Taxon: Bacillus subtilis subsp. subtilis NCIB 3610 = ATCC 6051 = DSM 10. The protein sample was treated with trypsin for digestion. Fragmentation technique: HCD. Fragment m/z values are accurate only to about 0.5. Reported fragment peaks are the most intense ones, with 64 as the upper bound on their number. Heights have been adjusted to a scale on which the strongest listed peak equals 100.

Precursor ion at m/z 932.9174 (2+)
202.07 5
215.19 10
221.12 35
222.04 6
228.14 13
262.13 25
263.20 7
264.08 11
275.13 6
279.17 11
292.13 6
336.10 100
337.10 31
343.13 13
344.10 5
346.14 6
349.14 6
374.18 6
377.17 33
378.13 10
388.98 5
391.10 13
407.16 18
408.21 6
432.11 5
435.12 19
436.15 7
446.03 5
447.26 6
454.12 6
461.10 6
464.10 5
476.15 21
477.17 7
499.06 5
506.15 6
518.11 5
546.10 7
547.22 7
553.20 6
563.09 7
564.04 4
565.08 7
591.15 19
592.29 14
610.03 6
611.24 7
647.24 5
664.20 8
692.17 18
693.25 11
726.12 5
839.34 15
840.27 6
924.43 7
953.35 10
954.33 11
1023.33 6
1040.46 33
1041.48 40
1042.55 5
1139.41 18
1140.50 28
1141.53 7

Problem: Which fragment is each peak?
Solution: 262.13 is y(2) +DK, 377.17 is y(3) +D, 476.15 is y(4) +V, 591.15 is y(5) +D, 692.17 is y(6) +T, 839.34 is y(7) +F, 953.35 is y(8) +N, 1040.46 is y(9) +S, 1139.41 is y(10) +V, 221.12 is b(2) +GY, 336.10 is b(3) +D, 435.12 is b(4) +V, 563.09 is b(5) +Q, 726.12 is b(6) +Y, 1023.33 is y(9)-17, 546.10 is b(5)-17, 407.16 is a(4), 378.13 is y(3) iso1, 436.15 is b(4) iso1, 840.27 is y(7) iso1

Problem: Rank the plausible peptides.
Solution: GYDVQYVSNFTDVDDK [firm]

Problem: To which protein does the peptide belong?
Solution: Cysteine--tRNA ligase (cysS, Q06752), residues 59 to 74.